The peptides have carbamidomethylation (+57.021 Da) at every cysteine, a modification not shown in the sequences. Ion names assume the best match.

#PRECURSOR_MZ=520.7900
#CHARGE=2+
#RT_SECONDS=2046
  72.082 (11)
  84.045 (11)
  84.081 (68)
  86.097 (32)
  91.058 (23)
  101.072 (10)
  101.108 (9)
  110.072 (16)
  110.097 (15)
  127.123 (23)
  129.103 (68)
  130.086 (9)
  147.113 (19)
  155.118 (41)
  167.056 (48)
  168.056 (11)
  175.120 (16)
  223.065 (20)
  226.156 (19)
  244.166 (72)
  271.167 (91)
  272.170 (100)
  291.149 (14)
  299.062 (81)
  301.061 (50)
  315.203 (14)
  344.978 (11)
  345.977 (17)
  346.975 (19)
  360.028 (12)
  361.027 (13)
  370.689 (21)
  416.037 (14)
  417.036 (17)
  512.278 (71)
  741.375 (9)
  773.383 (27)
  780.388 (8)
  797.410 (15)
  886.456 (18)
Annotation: 147.113 y1 +K | 244.166 y2 +P | 797.410 b7 | 129.103 y1-H2O | 130.086 y1-NH3 | 226.156 y2-H2O | 741.375 y6-NH3 | 780.388 b7-NH3 | 101.108 a1 | 512.278 prec-NH3²⁺ | 84.045 immonium E-H2O | 84.081 immonium K-NH3 | 101.072 immonium Q
Best candidate: KGPEEKQPK [0.90]
Modifications: none | Elemental formula: C45H77N13O15 | Theoretical neutral mass: 1039.5662 Da | Bond coverage: 2 of 8 | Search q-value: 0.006 | Source protein: PC4 and SFRS1-interacting protein (Psip1, Q99JF8) | Observed mass: 1039.565 Da | Residues the ladder does not order: K1-Q7

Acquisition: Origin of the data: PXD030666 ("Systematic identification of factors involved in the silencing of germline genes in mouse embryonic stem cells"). The material is from Mus musculus. Recorded for this sample: material: embryonic stem cells; genotype: Usp7 knockout; treatment: anti-USP7 immunoprecipitation; extract: USP7 immunoprecipitate. For digestion, trypsin was used. The instrument in this experiment was Q Exactive Plus.